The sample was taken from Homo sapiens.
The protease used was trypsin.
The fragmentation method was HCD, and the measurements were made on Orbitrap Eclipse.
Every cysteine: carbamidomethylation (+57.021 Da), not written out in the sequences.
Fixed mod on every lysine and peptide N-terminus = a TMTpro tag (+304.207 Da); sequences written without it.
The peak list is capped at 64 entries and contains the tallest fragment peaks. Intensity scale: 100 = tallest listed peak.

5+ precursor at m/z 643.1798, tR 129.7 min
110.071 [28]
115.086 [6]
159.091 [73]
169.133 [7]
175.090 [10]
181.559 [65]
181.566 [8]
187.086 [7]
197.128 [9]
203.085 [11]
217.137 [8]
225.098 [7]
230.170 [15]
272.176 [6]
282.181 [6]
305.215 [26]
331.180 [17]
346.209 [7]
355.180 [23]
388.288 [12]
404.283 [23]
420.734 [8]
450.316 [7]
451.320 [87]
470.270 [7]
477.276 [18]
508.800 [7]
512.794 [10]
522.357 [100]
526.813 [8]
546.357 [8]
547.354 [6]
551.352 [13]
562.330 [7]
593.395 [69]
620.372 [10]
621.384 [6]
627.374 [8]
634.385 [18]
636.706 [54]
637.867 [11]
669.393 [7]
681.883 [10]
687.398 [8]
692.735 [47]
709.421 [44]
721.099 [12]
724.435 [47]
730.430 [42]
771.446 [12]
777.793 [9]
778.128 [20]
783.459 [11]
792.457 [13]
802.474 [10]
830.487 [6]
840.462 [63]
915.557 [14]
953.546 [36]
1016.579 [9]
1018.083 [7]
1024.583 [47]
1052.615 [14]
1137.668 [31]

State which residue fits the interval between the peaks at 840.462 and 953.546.
The spacing comes out at 113.084. That corresponds to leucine or isoleucine (L/I), residue mass 113.084.

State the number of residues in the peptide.
21 amino acid residues.

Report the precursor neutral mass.
The m/z less the proton mass (1.00728), all multiplied by 5, is 3210.863 Da.

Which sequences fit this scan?
1. VFSAMLAIHSNKPALWIMAAK [high]

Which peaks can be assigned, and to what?
451.320 = y1 +K, 522.357 = y2 +A, 593.395 = y3 +A, 724.435 = y4 +M, 404.283 = b1 +V, 551.352 = b2 +F, 709.421 = b4 +SA, 840.462 = b5 +M, 953.546 = b6 +L, 1024.583 = b7 +A, 1137.668 = b8 +I, 637.867 = b9^2 +H, 636.706 = b12^3 +SNK, 692.735 = b14^3 +PA, 730.430 = b15^3 +L, 792.457 = b16^3 +W, 620.372 = b3-H2O, 175.090 = internal AM-CO, 203.085 = internal AM, 225.098 = internal HS, 282.181 = internal PAL, 547.354 = internal NK, 634.385 = internal SNK, 771.446 = internal HSNK, 110.071 = immonium H, 159.091 = immonium W, 305.215 = whole tag

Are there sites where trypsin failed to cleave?
Zero.

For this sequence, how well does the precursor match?
With a calculated m/z of 643.1792, the error comes to +1.0 ppm.

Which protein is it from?
U3 small nucleolar RNA-associated protein 6 homolog (UTP6, Q9NYH9), residues 129 to 149.